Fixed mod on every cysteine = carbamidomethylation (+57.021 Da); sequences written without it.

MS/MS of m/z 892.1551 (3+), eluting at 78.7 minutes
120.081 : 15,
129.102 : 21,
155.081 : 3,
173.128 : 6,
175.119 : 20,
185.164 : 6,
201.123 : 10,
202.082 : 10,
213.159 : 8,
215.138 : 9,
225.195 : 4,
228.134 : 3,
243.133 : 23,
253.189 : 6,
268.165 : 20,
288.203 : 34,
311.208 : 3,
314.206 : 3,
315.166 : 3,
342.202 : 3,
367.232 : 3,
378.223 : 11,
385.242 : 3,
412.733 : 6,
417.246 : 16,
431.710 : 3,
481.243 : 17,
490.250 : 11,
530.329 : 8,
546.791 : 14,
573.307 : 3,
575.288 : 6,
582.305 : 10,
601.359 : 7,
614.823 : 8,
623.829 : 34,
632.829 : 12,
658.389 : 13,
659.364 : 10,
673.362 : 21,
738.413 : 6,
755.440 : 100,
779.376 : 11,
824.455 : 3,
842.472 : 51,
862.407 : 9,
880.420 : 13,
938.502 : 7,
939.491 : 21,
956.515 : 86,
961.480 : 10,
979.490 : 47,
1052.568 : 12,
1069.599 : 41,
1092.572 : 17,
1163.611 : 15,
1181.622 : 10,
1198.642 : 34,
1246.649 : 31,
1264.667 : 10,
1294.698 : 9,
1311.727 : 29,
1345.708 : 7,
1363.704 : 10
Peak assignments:
175.12  y1 +R
288.20  y2 +L
417.25  y3 +E
530.33  y4 +I
601.36  y5 +A
658.39  y6 +G
755.44  y7 +P
378.22  y7^2+
842.47  y8 +S
956.52  y9 +N
1069.60  y10 +L
1198.64  y11 +E
1311.73  y12 +L
575.29  b5
779.38  b7 +GF
880.42  b8 +T
979.49  b9 +V
490.25  b9^2+
1092.57  b10 +L
546.79  b10^2+
1163.61  b11 +A
582.31  b11^2+
1264.67  b12 +T
632.83  b12^2+
738.41  y7-17
824.46  y8-18
412.73  y8-18^2+
938.50  y9-18
939.49  y9-17
1052.57  y10-17
1181.62  y11-17
1294.70  y12-17
862.41  b8-18
431.71  b8-18^2+
961.48  b9-18
481.24  b9-18^2+
573.31  b11-18^2+
1246.65  b12-18
623.83  b12-18^2+
1345.71  b13-18
673.36  b13-18^2+
155.08  internal-PG
173.13  internal-TV-28
185.16  internal-VL-28
201.12  internal-TV
202.08  internal-NS
213.16  internal-VL
215.14  internal-LE-28
228.13  internal-LN
243.13  internal-LE
314.21  internal-TVL
315.17  internal-LNS
342.20  internal-VLE
385.24  internal-TVLA
120.08  Imm-F
Best candidate: KLDSMGFTVLATVLELNSPGAIELR 0.99
Modified residues: none | Precursor mass error: +0.9 ppm | Cleavages seen: 19 of 24 | From protein: 11-beta-hydroxysteroid dehydrogenase type 2 (HSD11B2, P80365) | Protein's organism: Homo sapiens | Neutral mass: 2673.443 Da

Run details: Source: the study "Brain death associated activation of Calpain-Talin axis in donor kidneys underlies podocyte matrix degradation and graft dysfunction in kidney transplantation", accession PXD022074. organism=Homo sapiens. Conditions of this sample: run type: fraction series; material: kidney cortex biopsy, pooled; fraction: gel slice 15. Protease used: trypsin. Acquisition was done on Q Exactive HF.